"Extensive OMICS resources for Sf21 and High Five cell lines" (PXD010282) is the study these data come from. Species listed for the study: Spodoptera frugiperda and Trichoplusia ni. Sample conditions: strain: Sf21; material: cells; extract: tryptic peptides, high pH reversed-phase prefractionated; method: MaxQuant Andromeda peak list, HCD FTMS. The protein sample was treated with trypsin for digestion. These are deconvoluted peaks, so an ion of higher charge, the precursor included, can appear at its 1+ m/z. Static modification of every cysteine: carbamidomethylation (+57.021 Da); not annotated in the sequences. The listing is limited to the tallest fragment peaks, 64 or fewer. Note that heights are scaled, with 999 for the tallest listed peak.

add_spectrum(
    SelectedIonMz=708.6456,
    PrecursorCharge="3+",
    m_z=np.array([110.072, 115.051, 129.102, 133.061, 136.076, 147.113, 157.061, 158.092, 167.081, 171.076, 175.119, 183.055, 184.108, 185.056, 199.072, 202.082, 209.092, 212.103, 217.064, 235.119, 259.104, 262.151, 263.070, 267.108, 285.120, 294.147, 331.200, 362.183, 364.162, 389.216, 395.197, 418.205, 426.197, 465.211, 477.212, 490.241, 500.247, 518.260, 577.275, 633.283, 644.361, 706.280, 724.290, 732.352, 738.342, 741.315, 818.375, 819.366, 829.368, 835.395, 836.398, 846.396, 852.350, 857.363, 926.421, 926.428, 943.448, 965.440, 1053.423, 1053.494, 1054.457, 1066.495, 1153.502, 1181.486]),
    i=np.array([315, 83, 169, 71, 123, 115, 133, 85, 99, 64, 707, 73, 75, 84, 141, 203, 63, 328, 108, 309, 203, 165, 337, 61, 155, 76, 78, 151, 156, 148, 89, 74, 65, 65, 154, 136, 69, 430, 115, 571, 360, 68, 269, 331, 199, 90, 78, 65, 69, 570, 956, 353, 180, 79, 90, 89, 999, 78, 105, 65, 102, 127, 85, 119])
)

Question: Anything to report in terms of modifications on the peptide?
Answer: None to report.

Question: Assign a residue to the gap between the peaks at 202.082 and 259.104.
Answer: The gap is 57.022, which matches glycine (G), residue mass 57.021.

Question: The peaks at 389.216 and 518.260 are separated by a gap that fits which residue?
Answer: Gap: 129.044 | Match: glutamate (E) | Residue mass: 129.043

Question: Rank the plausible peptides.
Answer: {"SNGAPHETGSDQPNVDEVDR": 0.99}

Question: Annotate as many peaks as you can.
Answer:
110.07 H immonium
158.09 y_1-NH3
175.12 y_1
184.11 int(PN-CO)
185.06 b_2-NH3
202.08 b_2
212.10 int(PN)
235.12 int(PH)
259.10 b_3
267.11 int(HE)
364.16 int(PHE)
389.22 y_3
426.20 int(PNVD)
465.21 int(PHET)
500.25 y_4-H2O
518.26 y_4
633.28 y_5
732.35 y_6
829.37 y_7-NH3
846.40 y_7
926.42 y_8-NH3
943.45 y_8
1053.42 b_11
1053.49 y_9-H2O
1153.50 a_12
1181.49 b_12

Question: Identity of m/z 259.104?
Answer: At m/z 259.104: b_3, corresponding to the first 3 residues (SNG), charge 1+.

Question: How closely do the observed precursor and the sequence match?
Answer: Theoretical m/z 708.6457; mass error -0.1 ppm.

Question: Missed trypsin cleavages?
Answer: None present.

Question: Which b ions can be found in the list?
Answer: b2, b3, b11 and b12.